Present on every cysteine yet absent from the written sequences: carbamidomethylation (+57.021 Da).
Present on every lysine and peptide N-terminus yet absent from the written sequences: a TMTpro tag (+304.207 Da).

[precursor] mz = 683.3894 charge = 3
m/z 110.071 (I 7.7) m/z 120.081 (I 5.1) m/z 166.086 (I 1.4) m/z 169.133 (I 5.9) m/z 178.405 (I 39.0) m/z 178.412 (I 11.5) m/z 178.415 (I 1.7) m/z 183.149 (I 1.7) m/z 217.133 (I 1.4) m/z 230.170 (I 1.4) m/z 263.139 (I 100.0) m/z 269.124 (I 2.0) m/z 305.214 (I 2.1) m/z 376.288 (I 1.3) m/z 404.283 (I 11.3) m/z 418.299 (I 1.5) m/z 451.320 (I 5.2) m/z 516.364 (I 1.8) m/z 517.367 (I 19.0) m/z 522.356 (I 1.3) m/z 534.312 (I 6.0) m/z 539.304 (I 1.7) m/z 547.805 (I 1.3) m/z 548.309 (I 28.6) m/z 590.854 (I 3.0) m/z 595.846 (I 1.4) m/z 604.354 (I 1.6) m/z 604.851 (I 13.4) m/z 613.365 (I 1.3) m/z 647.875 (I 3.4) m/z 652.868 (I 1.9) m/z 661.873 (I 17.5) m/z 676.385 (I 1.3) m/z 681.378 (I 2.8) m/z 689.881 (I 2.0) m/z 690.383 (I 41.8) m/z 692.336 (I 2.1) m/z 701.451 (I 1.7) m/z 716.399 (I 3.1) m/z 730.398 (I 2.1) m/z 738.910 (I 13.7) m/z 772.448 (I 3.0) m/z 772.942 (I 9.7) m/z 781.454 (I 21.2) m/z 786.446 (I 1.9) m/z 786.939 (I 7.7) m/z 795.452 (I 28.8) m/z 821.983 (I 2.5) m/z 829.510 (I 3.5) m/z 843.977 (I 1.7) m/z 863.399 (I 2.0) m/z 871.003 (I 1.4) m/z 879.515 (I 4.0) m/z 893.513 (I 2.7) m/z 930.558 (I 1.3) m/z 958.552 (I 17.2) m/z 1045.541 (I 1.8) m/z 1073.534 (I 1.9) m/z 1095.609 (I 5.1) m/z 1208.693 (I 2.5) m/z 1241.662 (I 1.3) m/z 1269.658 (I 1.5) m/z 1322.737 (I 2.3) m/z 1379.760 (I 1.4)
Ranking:
  VIPSQEHLNGPLPVPF	0.99
PTMs: only the fixed ones
Formula: C90[13C]7H151N21[15N]2O25
Precursor error: +1.8 ppm
Protein's organism: Homo sapiens
Precursor neutral mass: 2047.146 Da
Peptide ends: one end was not made by the enzyme
Order not fixed by the main ion series: P3-S4
Peak identities: [(166.086, "y1+"), (263.139, "y2+"), (404.283, "b1+"), (517.367, "b2+"), (701.451, "b4+"), (829.510, "b5+"), (958.552, "b6+"), (1095.609, "b7+"), (548.309, "b7++"), (1208.693, "b8+"), (604.851, "b8++"), (1322.737, "b9+"), (661.873, "b9++"), (1379.760, "b10+"), (690.383, "b10++"), (738.910, "b11++"), (795.452, "b12++"), (843.977, "b13++"), (893.513, "b14++"), (539.304, "b7-H2O++"), (595.846, "b8-H2O++"), (652.868, "b9-H2O++"), (681.378, "b10-H2O++"), (730.398, "b11-NH3++"), (786.446, "b12-H2O++"), (786.939, "b12-NH3++"), (376.288, "a1+"), (930.558, "a6+"), (269.124, "internal NGP"), (692.336, "internal PSQEHL"), (110.071, "H immonium"), (120.081, "F immonium"), (305.214, "cleaved tag")]

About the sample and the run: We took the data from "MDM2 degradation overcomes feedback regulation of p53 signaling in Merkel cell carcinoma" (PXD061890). Origin (species): Homo sapiens. Proteolytic enzyme: trypsin. Mass spectrometer: Orbitrap Fusion Lumos. Fragmentation method: HCD.